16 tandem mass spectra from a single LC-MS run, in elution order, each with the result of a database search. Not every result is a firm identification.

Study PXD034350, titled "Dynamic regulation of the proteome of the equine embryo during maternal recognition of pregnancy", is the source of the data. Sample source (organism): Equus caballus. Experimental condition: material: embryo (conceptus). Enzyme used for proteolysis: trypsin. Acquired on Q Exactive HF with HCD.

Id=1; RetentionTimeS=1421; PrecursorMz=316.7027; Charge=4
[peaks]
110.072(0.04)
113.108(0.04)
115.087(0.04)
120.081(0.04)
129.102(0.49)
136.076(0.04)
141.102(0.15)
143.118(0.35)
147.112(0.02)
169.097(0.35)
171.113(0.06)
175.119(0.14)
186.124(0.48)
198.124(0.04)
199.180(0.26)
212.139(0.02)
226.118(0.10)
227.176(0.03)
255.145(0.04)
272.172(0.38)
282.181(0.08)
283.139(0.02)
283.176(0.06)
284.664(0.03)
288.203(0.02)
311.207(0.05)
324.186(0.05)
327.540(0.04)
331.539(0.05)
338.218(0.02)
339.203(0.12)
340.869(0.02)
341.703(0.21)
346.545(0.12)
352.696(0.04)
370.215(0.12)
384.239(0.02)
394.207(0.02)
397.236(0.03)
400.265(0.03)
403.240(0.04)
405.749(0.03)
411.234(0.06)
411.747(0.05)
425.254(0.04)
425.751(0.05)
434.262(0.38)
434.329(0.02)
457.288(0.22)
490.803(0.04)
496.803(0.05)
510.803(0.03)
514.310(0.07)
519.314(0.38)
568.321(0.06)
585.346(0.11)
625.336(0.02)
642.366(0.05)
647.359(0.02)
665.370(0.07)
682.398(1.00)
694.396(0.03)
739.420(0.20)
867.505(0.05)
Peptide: IIGLK[Carbamidomethyl]PQGKPR, 65%; else something else, 35%
Peak assignments: 143.12 is internal IG-CO, 171.11 is internal IG, 175.12 is y1, 186.12 is internal GK, 198.12 is internal PQ-CO, 199.18 is a2, 226.12 is internal PQ, 227.18 is b2, 255.15 is y2-NH3, 272.17 is y2, 283.14 is internal PQG, 283.18 is internal K[Carbamidomethyl]P, 284.66 is y5-NH3^2+, 327.54 is y8^3+, 341.70 is y6^2+, 346.55 is y9^3+, 384.24 is y10^3+, 400.27 is y3, 411.23 is internal K[Carbamidomethyl]PQ, 425.75 is y7-NH3^2+, 434.26 is y7^2+, 457.29 is y4, 490.80 is y8^2+, 510.80 is y9-NH3^2+, 519.31 is y9^2+, 568.32 is y5-NH3, 585.35 is y5, 665.37 is y6-NH3, 682.40 is y6

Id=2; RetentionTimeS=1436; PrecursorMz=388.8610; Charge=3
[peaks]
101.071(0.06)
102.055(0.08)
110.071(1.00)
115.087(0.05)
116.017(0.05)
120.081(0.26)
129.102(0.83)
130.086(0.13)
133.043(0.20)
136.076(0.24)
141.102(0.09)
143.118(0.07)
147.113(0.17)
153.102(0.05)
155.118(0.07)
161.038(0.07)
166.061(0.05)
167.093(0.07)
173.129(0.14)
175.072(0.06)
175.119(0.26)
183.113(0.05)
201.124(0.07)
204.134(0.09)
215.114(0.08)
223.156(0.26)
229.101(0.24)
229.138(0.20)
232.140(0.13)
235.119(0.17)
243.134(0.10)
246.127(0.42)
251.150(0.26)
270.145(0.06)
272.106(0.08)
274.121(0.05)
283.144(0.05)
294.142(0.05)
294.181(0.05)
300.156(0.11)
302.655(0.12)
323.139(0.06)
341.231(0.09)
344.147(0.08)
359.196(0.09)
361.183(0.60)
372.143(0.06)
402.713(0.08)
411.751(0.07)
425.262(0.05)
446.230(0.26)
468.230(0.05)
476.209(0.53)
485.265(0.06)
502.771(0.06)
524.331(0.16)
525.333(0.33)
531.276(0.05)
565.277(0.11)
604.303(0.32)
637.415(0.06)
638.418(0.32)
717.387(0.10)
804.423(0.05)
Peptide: C[Carbamidomethyl]LSSLKDE[Carbamidomethyl]R, 60%; else something else, 40%
Peak assignments: 133.04 is a1, 175.12 is y1, 246.13 is a2, 274.12 is b2, 294.14 is y4-NH3^2+, 302.66 is y4^2+, 359.20 is y5^2+, 361.18 is y2, 402.71 is y6^2+, 446.23 is y7^2+, 476.21 is y3, 502.77 is y8^2+, 604.30 is y4, 717.39 is y5, 804.42 is y6

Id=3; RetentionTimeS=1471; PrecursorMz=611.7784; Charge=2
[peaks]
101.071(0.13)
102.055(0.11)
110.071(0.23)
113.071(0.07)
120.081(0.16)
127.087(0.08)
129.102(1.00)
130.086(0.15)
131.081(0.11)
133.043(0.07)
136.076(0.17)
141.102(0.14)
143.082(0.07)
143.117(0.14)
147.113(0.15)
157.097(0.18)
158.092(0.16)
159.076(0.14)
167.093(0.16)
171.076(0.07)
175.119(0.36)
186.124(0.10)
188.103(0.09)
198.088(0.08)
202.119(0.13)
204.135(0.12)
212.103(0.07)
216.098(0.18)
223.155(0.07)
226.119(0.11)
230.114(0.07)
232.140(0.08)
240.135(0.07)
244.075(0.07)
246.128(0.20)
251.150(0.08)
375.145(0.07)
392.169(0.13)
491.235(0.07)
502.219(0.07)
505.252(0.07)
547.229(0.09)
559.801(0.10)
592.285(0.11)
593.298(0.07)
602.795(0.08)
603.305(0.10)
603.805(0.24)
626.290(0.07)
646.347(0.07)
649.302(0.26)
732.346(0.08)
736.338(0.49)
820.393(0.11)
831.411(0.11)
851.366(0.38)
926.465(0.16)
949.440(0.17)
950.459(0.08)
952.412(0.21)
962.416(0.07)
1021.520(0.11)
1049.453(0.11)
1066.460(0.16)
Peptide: no reliable match

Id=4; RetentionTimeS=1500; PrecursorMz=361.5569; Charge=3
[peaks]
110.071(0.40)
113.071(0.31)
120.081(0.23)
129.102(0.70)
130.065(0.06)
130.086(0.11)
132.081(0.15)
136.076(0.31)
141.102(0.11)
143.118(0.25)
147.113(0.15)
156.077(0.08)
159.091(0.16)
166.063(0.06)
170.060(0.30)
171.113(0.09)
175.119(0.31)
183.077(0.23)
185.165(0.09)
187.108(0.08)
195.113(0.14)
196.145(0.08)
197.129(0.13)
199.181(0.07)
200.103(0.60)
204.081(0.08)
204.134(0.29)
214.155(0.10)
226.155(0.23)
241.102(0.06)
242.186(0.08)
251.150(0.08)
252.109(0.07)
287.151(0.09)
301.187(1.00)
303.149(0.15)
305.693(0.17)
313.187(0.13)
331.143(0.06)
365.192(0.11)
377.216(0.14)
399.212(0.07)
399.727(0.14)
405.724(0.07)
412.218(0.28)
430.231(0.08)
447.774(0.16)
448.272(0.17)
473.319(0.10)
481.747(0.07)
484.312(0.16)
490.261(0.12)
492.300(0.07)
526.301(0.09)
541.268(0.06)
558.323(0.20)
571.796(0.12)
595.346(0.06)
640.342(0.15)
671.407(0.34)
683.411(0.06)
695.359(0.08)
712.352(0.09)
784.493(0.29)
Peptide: VAQILKE[Carbamidomethyl]PK, 55%; else something else, 45%
Peak assignments: 129.10 is y1-H2O, 130.09 is y1-NH3, 143.12 is a2, 147.11 is y1, 171.11 is b2, 226.16 is y2-H2O, 412.22 is y3-H2O, 430.23 is y3, 447.77 is y7-H2O^2+, 448.27 is y7-NH3^2+, 492.30 is y8^2+, 558.32 is y4, 671.41 is y5, 784.49 is y6

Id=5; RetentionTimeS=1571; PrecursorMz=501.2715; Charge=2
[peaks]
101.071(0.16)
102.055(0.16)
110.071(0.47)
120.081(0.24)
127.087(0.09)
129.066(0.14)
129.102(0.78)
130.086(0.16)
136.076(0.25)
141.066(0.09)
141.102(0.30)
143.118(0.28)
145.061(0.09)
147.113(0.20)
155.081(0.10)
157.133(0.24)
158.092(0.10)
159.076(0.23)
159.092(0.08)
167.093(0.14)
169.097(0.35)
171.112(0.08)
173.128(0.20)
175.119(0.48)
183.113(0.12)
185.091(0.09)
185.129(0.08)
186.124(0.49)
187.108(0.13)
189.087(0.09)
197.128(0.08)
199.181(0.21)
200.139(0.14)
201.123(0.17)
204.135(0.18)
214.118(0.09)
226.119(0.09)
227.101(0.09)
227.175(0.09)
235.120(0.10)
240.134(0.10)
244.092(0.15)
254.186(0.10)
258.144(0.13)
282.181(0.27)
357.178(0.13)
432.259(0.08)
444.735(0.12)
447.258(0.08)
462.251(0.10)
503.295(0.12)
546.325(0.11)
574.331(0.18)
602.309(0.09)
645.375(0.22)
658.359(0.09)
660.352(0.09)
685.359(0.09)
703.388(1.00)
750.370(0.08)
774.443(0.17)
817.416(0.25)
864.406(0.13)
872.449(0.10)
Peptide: ALD[Carbamidomethyl]AAAGVTR, 40%; else something else, 60%
Peak assignments: 157.13 is a2, 158.09 is y1-NH3, 175.12 is y1, 185.13 is b2, 357.18 is b3, 432.26 is y4, 503.30 is y5, 574.33 is y6, 645.38 is y7, 817.42 is y8

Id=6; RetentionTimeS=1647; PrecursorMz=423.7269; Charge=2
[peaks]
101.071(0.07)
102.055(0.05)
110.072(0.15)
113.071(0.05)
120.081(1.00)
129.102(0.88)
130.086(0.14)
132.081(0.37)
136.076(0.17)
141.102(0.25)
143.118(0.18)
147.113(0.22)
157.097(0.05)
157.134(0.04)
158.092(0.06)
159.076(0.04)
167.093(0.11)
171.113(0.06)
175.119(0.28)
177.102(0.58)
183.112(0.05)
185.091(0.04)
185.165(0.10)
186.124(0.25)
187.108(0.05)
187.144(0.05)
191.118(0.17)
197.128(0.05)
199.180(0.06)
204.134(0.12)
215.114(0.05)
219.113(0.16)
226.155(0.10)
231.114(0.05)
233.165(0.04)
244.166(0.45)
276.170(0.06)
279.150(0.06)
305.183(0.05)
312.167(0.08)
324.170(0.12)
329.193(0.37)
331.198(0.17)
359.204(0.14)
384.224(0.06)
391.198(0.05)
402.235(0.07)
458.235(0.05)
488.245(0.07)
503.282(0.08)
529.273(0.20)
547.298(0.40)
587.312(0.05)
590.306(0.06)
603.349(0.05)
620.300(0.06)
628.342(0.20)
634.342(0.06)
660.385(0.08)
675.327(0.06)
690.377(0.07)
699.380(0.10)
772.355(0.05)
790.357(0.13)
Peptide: none found

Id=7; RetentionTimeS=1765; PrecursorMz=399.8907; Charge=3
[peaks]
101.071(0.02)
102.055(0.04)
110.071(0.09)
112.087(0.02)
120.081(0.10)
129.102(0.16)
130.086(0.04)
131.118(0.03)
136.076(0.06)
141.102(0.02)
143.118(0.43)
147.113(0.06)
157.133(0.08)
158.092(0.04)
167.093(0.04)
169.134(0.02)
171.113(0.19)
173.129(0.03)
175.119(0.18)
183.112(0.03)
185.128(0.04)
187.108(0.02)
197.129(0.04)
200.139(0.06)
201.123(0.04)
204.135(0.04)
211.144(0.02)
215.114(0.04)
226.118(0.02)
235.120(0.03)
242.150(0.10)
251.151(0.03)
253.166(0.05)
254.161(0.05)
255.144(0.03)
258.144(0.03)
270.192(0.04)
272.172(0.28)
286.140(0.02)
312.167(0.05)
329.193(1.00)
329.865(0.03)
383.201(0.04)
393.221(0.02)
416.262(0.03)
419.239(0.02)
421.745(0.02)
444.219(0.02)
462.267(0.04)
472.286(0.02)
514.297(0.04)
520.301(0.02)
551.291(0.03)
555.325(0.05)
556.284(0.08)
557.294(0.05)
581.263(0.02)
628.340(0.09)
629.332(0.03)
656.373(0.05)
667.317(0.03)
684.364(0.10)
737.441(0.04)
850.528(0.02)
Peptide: IRID[Carbamidomethyl]ELEPR, 70%; else something else, 30%
Peak assignments: 102.06 is immonium E, 112.09 is immonium R-NH3, 158.09 is y1-NH3, 175.12 is y1, 253.17 is b2-NH3, 254.16 is y2-H2O, 255.14 is y2-NH3, 270.19 is b2, 272.17 is y2, 383.20 is y3-H2O, 514.30 is y4, 555.33 is b4, 656.37 is a5, 684.36 is b5

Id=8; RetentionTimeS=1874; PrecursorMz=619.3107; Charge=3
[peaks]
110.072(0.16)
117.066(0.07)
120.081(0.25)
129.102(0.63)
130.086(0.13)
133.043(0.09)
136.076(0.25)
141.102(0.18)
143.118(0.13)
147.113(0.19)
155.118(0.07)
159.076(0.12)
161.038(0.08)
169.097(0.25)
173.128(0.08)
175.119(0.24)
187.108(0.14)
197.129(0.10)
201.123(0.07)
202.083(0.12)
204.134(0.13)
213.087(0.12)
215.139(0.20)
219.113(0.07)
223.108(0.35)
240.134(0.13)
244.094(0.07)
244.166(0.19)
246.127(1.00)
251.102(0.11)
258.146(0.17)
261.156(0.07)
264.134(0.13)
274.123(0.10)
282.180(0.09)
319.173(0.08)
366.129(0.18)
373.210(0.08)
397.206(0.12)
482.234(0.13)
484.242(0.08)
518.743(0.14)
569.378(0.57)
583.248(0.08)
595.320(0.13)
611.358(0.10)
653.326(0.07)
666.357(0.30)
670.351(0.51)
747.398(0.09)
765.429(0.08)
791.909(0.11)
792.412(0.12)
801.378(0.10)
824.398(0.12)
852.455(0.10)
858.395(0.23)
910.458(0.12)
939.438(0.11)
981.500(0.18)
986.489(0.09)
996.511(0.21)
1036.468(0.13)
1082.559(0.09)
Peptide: C[Carbamidomethyl]IPALDSIKPANED[Carbamidomethyl]QK, 20%; else C[Carbamidomethyl]IPALDSIKPANE[Carbamidomethyl]DQK, 20%; else something else, 60%
Localization is not certain.
Peak assignments for the leading candidate: 129.10 is y1-H2O, 130.09 is y1-NH3, 133.04 is a1, 147.11 is y1, 246.13 is a2, 258.15 is y2-NH3, 274.12 is b2, 282.18 is internal IPA, 397.21 is internal PALD, 484.24 is internal PALDS, 791.91 is y14^2+, 792.41 is y14^2+ 13C, 858.40 is y7, 981.50 is b9-NH3, 986.49 is y8, 1082.56 is y9-NH3

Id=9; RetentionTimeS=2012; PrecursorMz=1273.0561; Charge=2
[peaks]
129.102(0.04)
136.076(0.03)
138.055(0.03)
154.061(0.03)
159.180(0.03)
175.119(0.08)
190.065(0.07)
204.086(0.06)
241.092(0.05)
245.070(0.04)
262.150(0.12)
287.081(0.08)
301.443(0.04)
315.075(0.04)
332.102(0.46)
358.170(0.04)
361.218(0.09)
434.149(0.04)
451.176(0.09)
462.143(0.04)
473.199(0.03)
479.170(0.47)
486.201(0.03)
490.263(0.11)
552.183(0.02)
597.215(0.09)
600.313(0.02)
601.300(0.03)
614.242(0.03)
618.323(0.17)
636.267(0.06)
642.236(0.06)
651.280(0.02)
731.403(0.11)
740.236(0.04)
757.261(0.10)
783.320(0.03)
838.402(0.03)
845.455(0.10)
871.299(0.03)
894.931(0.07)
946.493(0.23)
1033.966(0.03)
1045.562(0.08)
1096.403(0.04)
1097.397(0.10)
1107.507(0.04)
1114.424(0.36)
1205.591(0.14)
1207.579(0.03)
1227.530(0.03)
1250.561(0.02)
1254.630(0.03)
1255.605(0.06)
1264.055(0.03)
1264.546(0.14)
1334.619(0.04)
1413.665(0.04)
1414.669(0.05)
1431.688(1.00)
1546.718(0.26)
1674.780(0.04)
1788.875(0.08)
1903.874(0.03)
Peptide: [Carbamidomethyl]-C[Carbamidomethyl]NFYDNKDPEC[Carbamidomethyl]VTNLQEVSR, 75%; else something else, 25%
Peak assignments: 136.08 is immonium Y, 175.12 is y1, 190.07 is a1, 262.15 is y2, 315.08 is b2-NH3, 332.10 is b2, 358.17 is internal DNK, 361.22 is y3, 451.18 is a3, 462.14 is b3-NH3, 473.20 is internal DNKD, 479.17 is b3, 486.20 is internal PEC[Carbamidomethyl]V, 490.26 is y4, 600.31 is y5-H2O, 601.30 is y5-NH3, 614.24 is a4, 618.32 is y5, 642.24 is b4, 731.40 is y6, 740.24 is b5-NH3, 757.26 is b5, 845.46 is y7, 871.30 is b6, 894.93 is y15^2+, 946.49 is y8, 1033.97 is y17^2+, 1045.56 is y9, 1096.40 is b8-H2O, 1097.40 is b8-NH3, 1107.51 is y18^2+, 1114.42 is b8, 1205.59 is y10, 1264.06 is parent-H2O^2+, 1264.55 is parent-NH3^2+, 1334.62 is y11, 1413.67 is y12-H2O, 1414.67 is y12-NH3, 1431.69 is y12, 1546.72 is y13, 1788.88 is y15, 1903.87 is y16

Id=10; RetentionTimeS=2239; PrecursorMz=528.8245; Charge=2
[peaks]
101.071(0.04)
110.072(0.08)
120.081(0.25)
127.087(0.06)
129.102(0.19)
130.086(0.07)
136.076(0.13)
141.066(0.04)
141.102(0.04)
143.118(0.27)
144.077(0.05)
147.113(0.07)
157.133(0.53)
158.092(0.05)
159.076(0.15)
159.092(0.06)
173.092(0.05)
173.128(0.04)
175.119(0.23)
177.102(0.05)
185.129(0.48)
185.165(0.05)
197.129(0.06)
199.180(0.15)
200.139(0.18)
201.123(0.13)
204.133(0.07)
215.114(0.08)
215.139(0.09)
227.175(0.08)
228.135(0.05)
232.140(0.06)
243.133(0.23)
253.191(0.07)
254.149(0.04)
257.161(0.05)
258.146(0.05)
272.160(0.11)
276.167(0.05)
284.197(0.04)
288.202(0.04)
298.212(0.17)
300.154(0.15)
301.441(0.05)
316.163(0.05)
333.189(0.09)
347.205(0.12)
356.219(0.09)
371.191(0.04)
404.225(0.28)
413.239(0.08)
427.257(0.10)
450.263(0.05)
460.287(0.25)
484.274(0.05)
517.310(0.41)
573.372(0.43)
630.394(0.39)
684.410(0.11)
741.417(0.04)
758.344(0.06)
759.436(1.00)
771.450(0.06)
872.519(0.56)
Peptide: ALIE[Carbamidomethyl]ILATR, 30%; else something else, 70%
Peak assignments: 157.13 is a2, 158.09 is y1-NH3, 173.09 is internal AT, 175.12 is y1, 185.13 is b2, 199.18 is internal LI-CO, 227.18 is internal LI, 272.16 is internal IE[Carbamidomethyl]-CO, 276.17 is y2, 298.21 is b3, 300.15 is internal IE[Carbamidomethyl], 347.21 is y3, 413.24 is internal LIE[Carbamidomethyl], 460.29 is y4, 484.27 is b4, 573.37 is y5, 759.44 is y6, 872.52 is y7

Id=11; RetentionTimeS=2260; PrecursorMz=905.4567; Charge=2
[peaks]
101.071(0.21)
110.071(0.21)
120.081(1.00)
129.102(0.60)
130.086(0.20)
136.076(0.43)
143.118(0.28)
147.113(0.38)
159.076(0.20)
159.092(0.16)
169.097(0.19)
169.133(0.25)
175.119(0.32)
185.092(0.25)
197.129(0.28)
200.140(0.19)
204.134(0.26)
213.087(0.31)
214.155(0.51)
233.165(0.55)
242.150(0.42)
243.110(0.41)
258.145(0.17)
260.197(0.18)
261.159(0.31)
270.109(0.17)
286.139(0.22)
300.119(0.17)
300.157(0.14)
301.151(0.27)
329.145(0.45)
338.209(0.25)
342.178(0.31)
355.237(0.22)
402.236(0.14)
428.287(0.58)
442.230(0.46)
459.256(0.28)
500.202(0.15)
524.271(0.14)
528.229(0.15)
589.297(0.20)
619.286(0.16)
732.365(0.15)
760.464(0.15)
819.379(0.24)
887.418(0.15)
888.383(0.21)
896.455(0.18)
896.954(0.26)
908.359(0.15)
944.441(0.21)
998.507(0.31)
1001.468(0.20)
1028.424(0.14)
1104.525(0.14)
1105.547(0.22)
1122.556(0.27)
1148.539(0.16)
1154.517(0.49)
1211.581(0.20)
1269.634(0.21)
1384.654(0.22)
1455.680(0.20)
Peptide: QLLADFSC[Carbamidomethyl]DK[Carbamidomethyl]FPAIK, 35%; else QLLADFSC[Carbamidomethyl]D[Carbamidomethyl]KFPAIK, 5%; else something else, 60%
Localization is not certain.
Peak assignments for the leading candidate: 101.07 is a1, 120.08 is immonium F, 129.10 is y1-H2O, 130.09 is y1-NH3, 147.11 is y1, 214.16 is a2, 242.15 is b2, 260.20 is y2, 300.16 is internal LAD, 338.21 is b3-NH3, 355.24 is b3, 428.29 is y4, 524.27 is b5-NH3, 760.46 is y6, 896.46 is parent-H2O^2+, 896.95 is parent-NH3^2+, 1105.55 is y9-NH3, 1122.56 is y9, 1269.63 is y10, 1384.65 is y11, 1455.68 is y12

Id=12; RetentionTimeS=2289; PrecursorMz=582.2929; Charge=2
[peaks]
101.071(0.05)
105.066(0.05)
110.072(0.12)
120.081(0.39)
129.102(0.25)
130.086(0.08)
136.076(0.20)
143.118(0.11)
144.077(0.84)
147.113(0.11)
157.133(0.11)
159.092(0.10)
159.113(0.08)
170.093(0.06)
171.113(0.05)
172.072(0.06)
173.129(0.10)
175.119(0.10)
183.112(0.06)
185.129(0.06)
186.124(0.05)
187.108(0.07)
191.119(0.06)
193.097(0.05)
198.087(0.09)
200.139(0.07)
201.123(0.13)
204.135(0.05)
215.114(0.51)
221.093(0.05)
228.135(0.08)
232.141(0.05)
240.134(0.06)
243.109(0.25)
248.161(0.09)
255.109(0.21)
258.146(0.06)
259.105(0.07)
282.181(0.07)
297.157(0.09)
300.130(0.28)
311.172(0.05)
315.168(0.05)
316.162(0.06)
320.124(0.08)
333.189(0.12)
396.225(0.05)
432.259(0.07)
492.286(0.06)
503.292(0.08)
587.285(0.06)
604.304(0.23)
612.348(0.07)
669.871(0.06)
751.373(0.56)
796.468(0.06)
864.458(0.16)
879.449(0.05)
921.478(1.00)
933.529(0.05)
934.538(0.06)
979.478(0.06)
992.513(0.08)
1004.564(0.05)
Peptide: no confident match

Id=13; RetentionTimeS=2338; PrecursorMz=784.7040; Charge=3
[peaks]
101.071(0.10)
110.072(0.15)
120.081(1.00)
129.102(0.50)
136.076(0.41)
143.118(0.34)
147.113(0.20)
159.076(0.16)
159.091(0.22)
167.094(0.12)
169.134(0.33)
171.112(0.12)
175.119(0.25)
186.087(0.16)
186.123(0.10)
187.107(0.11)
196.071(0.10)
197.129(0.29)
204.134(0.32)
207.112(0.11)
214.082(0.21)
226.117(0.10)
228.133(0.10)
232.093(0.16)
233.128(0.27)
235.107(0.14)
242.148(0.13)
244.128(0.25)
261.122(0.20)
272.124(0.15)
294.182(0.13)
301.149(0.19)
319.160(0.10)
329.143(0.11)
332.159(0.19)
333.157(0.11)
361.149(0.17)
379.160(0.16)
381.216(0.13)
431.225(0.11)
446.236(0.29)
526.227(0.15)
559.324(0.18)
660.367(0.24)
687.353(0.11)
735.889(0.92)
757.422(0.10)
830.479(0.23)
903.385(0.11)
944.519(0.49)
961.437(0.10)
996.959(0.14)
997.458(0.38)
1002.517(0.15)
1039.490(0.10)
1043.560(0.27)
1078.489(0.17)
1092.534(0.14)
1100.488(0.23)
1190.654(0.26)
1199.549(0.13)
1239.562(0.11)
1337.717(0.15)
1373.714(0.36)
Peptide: VPYAVQGDHWVGFDDVE[Carbamidomethyl]SFK, 15%; else VPYAVQGDHWVGFDD[Carbamidomethyl]VESFK, 10%; else VPYAVQGDHWVGFD[Carbamidomethyl]DVESFK, 10%; else something else, 65%
Localization is not certain.
Peak assignments for the leading candidate: 101.07 is immonium Q, 110.07 is immonium H, 120.08 is immonium F, 129.10 is y1-H2O, 136.08 is immonium Y, 147.11 is y1, 159.09 is immonium W, 169.13 is a2, 197.13 is b2, 294.18 is y2, 332.16 is internal PYA, 381.22 is y3, 431.23 is b4, 903.39 is y15-NH3^2+, 961.44 is y16^2+, 996.96 is y17^2+, 1078.49 is y18^2+, 1100.49 is y9, 1199.55 is y10

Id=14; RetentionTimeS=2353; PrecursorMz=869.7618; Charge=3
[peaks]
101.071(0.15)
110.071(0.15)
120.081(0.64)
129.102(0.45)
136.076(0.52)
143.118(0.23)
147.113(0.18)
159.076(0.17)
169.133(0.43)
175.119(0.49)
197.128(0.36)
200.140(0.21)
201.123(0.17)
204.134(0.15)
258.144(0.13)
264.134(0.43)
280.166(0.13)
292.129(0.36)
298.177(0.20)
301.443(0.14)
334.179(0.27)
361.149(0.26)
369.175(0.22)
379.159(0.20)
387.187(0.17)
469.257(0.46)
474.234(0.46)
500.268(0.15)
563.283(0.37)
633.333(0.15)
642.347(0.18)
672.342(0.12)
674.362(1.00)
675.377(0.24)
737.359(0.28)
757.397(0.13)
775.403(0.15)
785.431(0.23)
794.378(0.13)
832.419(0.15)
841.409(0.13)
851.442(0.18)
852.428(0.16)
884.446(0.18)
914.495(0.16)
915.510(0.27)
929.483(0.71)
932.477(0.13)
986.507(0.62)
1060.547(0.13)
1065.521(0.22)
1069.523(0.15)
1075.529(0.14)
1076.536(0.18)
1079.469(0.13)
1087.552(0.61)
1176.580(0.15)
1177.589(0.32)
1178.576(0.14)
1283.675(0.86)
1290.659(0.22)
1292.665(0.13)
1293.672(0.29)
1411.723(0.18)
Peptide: [Carbamidomethyl]-SFSLASSSDTGVGAPVTGPGTPGPFTR, 65%; else something else, 35%
Peak assignments: 120.08 is immonium F, 159.08 is internal AS, 169.13 is internal PV-CO, 175.12 is y1, 197.13 is internal PV, 201.12 is internal SL, 258.14 is internal TGV, 264.13 is a2, 280.17 is internal PVT-H2O, 292.13 is b2, 298.18 is internal PVT, 361.15 is b3-H2O, 379.16 is b3, 474.23 is b4-H2O, 563.28 is b5, 633.33 is y13-H2O^2+, 642.35 is y13^2+, 674.36 is y6, 757.40 is y7-H2O, 775.40 is y7, 929.48 is y9, 986.51 is y10, 1079.47 is b11-H2O, 1087.55 is y11, 1283.68 is y13, 1411.72 is y15

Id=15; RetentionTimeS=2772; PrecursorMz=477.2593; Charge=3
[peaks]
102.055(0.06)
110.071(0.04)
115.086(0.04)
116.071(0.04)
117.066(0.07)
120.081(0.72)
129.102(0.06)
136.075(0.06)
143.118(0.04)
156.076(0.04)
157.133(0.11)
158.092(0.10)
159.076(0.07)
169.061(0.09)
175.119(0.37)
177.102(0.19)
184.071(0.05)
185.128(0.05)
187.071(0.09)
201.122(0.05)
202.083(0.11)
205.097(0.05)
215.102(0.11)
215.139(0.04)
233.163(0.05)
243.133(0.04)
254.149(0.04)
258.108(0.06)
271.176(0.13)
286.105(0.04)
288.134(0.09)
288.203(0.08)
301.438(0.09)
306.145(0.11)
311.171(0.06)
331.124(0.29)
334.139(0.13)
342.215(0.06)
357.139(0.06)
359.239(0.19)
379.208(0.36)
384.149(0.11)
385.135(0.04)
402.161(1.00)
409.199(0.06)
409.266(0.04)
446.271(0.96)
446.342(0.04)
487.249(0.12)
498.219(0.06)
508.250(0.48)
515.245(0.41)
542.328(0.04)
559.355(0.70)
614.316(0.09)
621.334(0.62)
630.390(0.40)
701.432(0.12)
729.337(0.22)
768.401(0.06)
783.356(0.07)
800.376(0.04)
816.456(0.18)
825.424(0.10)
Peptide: [Carbamidomethyl]-SGEAIVDAALSALR, 70%; else something else, 30%
Peak assignments: 102.06 is immonium E, 117.07 is a1, 157.13 is internal AI-CO, 158.09 is y1-NH3, 159.08 is internal SA, 169.06 is internal GE-H2O, 175.12 is y1, 184.07 is b2-H2O, 185.13 is internal AI, 187.07 is internal GE, 201.12 is internal LS, 202.08 is b2, 215.10 is internal VD, 258.11 is internal GEA, 271.18 is y2-NH3, 288.20 is y2, 331.12 is b3, 342.22 is y3-NH3, 359.24 is y3, 384.15 is b4-H2O, 402.16 is b4, 446.27 is y4, 487.25 is a5, 515.25 is b5, 542.33 is y5-NH3, 559.36 is y5, 614.32 is b6, 630.39 is y6, 701.43 is y7, 729.34 is b7, 800.38 is b8, 816.46 is y8

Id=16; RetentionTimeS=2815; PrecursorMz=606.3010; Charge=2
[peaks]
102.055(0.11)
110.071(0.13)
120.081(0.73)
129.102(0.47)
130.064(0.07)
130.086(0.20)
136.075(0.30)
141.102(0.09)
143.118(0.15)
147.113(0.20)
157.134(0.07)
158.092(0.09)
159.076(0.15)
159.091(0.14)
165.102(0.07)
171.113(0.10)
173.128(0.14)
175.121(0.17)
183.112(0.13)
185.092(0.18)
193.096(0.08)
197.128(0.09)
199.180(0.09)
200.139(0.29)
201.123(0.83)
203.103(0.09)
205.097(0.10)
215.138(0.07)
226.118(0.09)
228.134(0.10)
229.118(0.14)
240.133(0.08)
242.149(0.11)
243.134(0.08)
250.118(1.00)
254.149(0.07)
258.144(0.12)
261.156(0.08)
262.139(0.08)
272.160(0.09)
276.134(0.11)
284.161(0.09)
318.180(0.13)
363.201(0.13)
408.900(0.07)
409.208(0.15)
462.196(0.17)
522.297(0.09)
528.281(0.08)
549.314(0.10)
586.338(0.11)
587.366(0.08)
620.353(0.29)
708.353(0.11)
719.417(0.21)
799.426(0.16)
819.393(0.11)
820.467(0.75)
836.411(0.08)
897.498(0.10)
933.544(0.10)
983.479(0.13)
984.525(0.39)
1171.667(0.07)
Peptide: DIFQE[Carbamidomethyl]IFDK, 75%; else something else, 25%
Peak assignments: 120.08 is immonium F, 129.10 is y1-H2O, 130.09 is y1-NH3, 147.11 is y1, 201.12 is a2, 229.12 is b2, 262.14 is y2, 409.21 is y3, 462.20 is internal FQE[Carbamidomethyl], 522.30 is y4, 708.35 is y5, 819.39 is y6-NH3, 836.41 is y6, 983.48 is y7